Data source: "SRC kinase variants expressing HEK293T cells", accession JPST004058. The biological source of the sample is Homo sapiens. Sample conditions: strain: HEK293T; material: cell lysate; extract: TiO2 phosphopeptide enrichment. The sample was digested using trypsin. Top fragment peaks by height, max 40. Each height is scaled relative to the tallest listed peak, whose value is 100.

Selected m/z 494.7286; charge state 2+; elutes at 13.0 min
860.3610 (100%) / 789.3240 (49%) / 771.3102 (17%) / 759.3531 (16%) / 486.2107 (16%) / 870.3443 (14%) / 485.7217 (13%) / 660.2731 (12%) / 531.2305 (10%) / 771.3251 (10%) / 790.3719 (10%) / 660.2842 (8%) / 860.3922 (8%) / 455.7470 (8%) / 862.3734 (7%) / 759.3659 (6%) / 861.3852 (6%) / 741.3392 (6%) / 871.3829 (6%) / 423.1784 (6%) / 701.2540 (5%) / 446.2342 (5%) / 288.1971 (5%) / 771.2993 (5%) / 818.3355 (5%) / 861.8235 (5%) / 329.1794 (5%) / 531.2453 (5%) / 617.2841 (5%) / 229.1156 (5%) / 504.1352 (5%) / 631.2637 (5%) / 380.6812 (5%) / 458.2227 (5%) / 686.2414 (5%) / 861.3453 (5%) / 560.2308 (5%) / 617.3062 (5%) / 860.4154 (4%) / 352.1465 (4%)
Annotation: y6 at 860.36, y5 at 789.32, y5-H2O at 771.31, prec-NH3 2+ at 486.21, prec-H2O 2+ at 485.72, y4 at 660.27, y3 at 531.23, b5 at 701.25, b3 at 329.18, b4 at 458.22
Best hit: KAEEY[Phospho]LR, 99%
PTMs: phosphorylation on Y5 | Monoisotopic mass: 987.4427 Da | Matched intensity: 55% | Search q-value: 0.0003 | Taxon: Homo sapiens | Observed mass: 987.443 Da